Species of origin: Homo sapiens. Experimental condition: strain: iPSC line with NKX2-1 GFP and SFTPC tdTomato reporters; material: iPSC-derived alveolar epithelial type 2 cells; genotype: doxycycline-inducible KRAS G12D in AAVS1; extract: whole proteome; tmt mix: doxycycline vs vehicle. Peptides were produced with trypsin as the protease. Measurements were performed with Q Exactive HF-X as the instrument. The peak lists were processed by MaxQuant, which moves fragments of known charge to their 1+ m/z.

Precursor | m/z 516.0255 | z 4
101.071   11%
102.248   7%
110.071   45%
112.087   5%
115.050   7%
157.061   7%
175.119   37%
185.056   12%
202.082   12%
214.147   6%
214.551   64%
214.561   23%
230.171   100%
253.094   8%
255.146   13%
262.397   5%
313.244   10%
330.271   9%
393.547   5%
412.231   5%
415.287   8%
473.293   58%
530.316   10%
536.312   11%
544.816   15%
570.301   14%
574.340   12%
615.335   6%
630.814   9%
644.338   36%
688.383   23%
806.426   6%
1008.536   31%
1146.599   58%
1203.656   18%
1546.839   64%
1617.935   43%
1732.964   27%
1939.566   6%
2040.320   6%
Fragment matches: [(101.071, "immonium Q"), (110.071, "immonium H"), (112.087, "immonium R-NH3"), (175.119, "y1"), (230.171, "tag ion"), (330.271, "a1"), (412.231, "y7(2+)"), (473.293, "b2"), (570.301, "y5"), (574.340, "b3"), (630.814, "y11(2+)"), (688.383, "b4"), (806.426, "y7-NH3"), (1008.536, "y9")]
Shortlist:
1) K[TMT6plex]DTNIDHGQPRPPSNR (prob. 98%)
Monoisotopic mass: 2060.0714 Da | From protein: Transcription intermediary factor 1-alpha (TRIM24, O15164) | Protein positions: 641-656 | Organism: Homo sapiens | Observed mass: 2060.073 Da | Residues whose order the peaks leave open: K1-D2, D6-H7, G8-Q9, P10-R11, P12-N15